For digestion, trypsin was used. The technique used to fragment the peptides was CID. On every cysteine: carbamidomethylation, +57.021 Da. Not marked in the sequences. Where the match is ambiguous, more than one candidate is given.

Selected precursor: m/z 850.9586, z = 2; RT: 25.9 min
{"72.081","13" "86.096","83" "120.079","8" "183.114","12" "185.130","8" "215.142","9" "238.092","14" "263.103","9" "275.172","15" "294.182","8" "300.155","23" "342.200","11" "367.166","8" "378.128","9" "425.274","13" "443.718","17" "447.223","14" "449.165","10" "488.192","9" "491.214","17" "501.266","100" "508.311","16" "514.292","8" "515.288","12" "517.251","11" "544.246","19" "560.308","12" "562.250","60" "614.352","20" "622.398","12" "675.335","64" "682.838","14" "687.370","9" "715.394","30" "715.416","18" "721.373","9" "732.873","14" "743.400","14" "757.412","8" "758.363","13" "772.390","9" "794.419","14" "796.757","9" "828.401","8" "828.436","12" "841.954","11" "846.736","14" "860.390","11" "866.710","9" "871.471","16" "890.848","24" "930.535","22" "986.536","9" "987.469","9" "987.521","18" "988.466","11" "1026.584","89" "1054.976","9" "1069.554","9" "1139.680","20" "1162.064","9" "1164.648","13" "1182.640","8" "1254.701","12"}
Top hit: IADFDLPTITIPEQK (99%)
Monoisotopic mass: 1699.9033 Da | Explained intensity: 60% | Cleavages seen: 11 of 14 | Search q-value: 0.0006
Ions assigned:
275.172,y2
501.266,y4
614.352,y5
715.394,y6
1026.584,y9
1139.680,y10
1254.701,y11
794.419,y14²⁺
185.130,b2
300.155,b3
447.223,b4
562.250,b5
675.335,b6
772.390,b7
986.536,b9
544.246,b5-H2O
1069.554,b10-H2O
1182.640,b11-H2O
841.954,prec-H2O²⁺
263.103,DF internal
378.128,DFD internal
425.274,LPTI internal
449.165,ADFD internal
491.214,DFDL internal
86.096,immonium L/I
120.079,immonium F